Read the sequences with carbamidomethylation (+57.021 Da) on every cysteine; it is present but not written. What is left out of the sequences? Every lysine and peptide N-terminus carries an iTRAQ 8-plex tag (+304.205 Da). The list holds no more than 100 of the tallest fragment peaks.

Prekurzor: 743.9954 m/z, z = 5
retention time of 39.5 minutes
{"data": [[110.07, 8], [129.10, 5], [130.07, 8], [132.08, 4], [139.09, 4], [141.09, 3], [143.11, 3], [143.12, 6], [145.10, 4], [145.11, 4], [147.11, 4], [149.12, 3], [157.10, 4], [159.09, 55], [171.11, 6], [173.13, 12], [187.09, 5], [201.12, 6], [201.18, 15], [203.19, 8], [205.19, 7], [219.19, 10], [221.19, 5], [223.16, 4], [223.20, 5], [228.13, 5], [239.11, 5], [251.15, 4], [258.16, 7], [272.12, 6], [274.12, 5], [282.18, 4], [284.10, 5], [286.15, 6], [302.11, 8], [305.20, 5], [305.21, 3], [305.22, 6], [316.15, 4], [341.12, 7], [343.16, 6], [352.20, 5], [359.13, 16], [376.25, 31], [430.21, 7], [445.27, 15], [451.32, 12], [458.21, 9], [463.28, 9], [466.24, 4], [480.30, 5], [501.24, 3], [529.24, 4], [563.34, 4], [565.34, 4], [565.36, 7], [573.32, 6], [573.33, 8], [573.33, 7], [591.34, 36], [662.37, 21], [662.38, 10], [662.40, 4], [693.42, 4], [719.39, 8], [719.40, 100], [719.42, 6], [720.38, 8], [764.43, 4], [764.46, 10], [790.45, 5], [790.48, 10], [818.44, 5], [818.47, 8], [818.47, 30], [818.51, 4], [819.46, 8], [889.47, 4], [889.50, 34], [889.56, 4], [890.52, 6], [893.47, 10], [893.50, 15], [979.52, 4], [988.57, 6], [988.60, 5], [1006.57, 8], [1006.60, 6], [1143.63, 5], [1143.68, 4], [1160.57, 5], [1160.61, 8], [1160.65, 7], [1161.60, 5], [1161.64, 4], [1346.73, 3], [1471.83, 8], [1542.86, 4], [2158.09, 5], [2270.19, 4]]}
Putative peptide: ASQAGVAVGDWVLSIDGENAGGLTHIEAQNK
Conf.: 99%
Formula: C147[13C]14H259N45[15N]2O53; Calculated monoisotopic mass: 3714.9427 Da; Precursor error: -0.6 ppm; Matched intensity: 61%; Backbone bonds with an ion: 21 of 30; Source protein: PDZ and LIM domain protein 7 (PDLIM7, A0ABI7Y8F4); Species: Felis catus; Neutral mass: 3714.941 Da; Order taken from the database: G9-D10, V12-L13, S14-G17, E18-N19, G21-T24
Assigned peaks: {"451.32": "y1+", "565.36": "y2+", "693.42": "y3+", "764.46": "y4+", "893.50": "y5+", "1006.57": "y6+", "1143.63": "y7+", "1471.83": "y11+", "1542.86": "y12+", "893.47": "y14++", "2158.09": "y18+", "376.25": "b1+", "463.28": "b2+", "591.34": "b3+", "662.38": "b4+", "719.40": "b5+", "818.47": "b6+", "889.50": "b7+", "988.57": "b8+", "1160.61": "b10+", "1346.73": "b11+", "445.27": "b2-H2O+", "573.33": "b3-H2O+", "563.34": "a3+", "129.10": "internal GV-CO", "143.12": "internal VA-CO", "157.10": "internal GV", "171.11": "internal VA", "173.13": "internal LS-CO", "201.12": "internal LS", "223.16": "internal HI-CO", "228.13": "internal AGV", "239.11": "internal TH", "251.15": "internal HI", "258.16": "internal WV-CO", "272.12": "internal VGD", "274.12": "internal DW-CO", "286.15": "internal WV", "302.11": "internal DW", "316.15": "internal SID", "343.16": "internal AVGD", "352.20": "internal LTH", "359.13": "internal GDW", "110.07": "imm(H)", "159.09": "imm(W)"}

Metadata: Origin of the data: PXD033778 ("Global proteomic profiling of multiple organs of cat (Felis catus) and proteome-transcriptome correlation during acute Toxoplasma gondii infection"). The sample originates from Felis catus. Experimental condition: time: 7 days post-infection. Digestion was done with trypsin. Which instrument? TripleTOF 5600.